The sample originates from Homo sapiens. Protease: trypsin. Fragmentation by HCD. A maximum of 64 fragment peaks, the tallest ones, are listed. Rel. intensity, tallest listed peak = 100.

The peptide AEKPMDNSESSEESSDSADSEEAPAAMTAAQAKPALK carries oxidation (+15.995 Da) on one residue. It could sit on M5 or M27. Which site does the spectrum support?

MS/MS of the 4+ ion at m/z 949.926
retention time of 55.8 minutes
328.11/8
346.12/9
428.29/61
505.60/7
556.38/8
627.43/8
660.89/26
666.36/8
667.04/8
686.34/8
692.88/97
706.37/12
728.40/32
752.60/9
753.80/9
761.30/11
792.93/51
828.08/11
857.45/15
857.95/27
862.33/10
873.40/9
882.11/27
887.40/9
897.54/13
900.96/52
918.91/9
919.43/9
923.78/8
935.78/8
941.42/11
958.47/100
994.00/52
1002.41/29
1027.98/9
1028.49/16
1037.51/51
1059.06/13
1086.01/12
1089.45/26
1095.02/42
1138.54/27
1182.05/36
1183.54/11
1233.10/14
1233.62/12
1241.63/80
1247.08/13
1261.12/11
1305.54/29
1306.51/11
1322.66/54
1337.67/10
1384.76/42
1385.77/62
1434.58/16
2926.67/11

The observation of y14++ at 692.88, y18++ at 900.96 and y19++ at 958.47 is consistent with M27 and inconsistent with M5. The peptide is AEKPMDNSESSEESSDSADSEEAPAAM[+15.9949]TAAQAKPALK, with the modification on M27.

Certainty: 0.99
Fragment matches:
428.29,y4+
556.38,y5+
627.43,y6+
897.54,y9+
1384.76,y14+
692.88,y14++
728.40,y15++
792.93,y16++
857.45,y17++
900.96,y18++
958.47,y19++
994.00,y20++
1037.51,y21++
1095.02,y22++
1138.54,y23++
1182.05,y24++
1002.41,b9+
1089.45,b10+
1305.54,b12+
1434.58,b13+
761.30,b14++
862.33,b16++
660.89,y14-CH4SO++
1028.49,y21-H2O++
1086.01,y22-H2O++
328.11,int. SEE-H2O
346.12,int. SEE
857.95,y17++ 13C
1385.77,y14+ 13C